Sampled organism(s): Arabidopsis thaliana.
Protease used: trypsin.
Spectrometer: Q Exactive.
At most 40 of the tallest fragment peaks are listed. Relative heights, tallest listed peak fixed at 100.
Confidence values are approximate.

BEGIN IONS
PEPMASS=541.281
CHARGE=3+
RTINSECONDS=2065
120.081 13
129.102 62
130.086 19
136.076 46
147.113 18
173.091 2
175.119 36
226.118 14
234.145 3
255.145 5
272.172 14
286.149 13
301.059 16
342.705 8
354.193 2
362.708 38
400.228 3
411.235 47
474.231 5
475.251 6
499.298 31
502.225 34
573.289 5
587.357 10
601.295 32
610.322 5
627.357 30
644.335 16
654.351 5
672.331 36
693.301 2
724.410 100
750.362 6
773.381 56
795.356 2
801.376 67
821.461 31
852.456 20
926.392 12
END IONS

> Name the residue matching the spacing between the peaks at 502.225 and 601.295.
Gap of 99.070 observed, consistent with residue mass 99.068 for valine (V).

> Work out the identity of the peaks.
175.119 = y(1), 272.172 = y(2), 400.228 = y(3), 499.298 = y(4), 627.357 = y(5), 724.410 = y(6), 362.708 = y(6)^2+, 821.461 = y(7), 411.235 = y(7)^2+, 502.225 = b(4), 601.295 = b(5), 672.331 = b(6), 801.376 = b(7), 255.145 = y(2)-NH3, 354.193 = y(6)-NH3^2+, 474.231 = a(4), 644.335 = a(6), 773.381 = a(7), 226.118 = internal-PQ, 286.149 = internal-RE

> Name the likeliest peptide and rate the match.
SREEVAEPPQVQPR
Probability correct: 99%

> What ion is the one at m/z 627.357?
m/z 627.357 = y(5); the last 5 residues (QVQPR), charge 1+.

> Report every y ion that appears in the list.
y1, y2, y3, y4, y5, y6 and y7.

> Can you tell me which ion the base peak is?
That peak, m/z 724.410, is y(6): the last 6 residues (PQVQPR), charge 1+.

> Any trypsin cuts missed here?
1: after R2.